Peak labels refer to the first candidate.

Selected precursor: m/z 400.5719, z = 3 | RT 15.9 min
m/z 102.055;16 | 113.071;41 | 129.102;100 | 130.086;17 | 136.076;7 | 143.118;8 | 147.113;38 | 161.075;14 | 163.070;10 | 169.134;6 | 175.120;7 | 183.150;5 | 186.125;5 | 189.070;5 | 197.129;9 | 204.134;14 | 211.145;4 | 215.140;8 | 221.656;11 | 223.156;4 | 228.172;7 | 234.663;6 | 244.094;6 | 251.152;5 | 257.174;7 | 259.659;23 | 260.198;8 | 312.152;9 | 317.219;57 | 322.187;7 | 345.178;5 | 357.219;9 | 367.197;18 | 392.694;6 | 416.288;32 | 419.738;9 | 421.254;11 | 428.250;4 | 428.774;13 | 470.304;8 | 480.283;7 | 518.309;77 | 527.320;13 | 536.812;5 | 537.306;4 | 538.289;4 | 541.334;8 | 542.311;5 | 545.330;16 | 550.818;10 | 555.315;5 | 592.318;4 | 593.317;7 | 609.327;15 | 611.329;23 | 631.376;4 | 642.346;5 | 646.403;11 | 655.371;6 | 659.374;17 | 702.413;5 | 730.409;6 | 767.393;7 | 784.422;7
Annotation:
- imm. E, 102.06
- y1-H2O, 129.10
- y1-NH3, 130.09
- y1, 147.11
- b2-NH3, 211.15
- b2, 228.17
- y2, 260.20
- y3, 317.22
- b3, 357.22
- y4, 416.29
- b4, 470.30
- y5-H2O, 527.32
- b5, 541.33
- y10-NH3²⁺, 542.31
- y5, 545.33
- y10²⁺, 550.82
- y6-NH3, 642.35
- b6, 655.37
- y6, 659.37
- y7, 730.41
- b7-NH3, 767.39
- b7, 784.42
Interpretation: VKEIANEVGLK
ID confidence: 99%
Mods: none
Error: +1.4 ppm
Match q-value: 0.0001
Taxon: Methanococcus maripaludis
Neutral mass: 1198.694 Da

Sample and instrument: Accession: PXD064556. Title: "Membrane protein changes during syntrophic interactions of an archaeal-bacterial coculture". Organisms in this study: Nitratidesulfovibrio vulgaris str. Hildenborough and Methanococcus maripaludis S2. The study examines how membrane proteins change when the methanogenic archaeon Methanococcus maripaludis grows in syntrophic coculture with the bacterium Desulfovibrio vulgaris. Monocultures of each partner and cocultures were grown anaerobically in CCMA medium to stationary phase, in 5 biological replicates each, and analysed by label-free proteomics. Sample details: treatment: monoculture; material: whole cells; medium: CCMA medium, anaerobic, 37 °C; time: stationary phase. Digestion enzyme: trypsin. For these measurements the instrument was Orbitrap Exploris 480 and fragmentation was done by HCD.